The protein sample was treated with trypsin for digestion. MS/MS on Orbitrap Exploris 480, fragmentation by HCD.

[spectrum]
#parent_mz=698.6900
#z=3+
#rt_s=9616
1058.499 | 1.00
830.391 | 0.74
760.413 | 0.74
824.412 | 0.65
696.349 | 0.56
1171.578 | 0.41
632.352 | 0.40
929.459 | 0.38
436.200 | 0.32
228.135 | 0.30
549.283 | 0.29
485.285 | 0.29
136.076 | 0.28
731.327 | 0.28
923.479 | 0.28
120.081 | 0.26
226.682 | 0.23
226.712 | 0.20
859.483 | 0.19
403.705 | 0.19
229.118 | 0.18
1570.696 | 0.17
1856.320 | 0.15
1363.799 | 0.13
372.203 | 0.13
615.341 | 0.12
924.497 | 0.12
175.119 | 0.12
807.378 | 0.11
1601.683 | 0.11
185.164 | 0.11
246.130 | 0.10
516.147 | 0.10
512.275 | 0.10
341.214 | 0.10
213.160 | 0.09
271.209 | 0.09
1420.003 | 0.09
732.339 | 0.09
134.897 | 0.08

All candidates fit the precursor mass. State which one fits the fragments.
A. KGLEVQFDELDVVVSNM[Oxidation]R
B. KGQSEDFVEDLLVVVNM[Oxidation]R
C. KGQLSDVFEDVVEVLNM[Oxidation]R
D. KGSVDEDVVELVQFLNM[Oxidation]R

The peptide is KGSVDEDVVELVQFLNM[Oxidation]R (D). For the b and y ions, the match counts are 2 for A, 2 for B, 3 for C and 11 for D.

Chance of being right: 0.99
Peak assignments:
120.081,imm(F)
175.119,y1
185.164,LV-CO internal
213.160,LV internal
228.135,VQ internal
229.118,VE internal
436.200,y3
485.285,y4-CH4SO
549.283,y4
632.352,y5-CH4SO
696.349,y5
731.327,b7
760.413,y6-CH4SO
807.378,y6-NH3
824.412,y6
830.391,b8
859.483,y7-CH4SO
923.479,y7
929.459,b9
1058.499,b10
1171.578,b11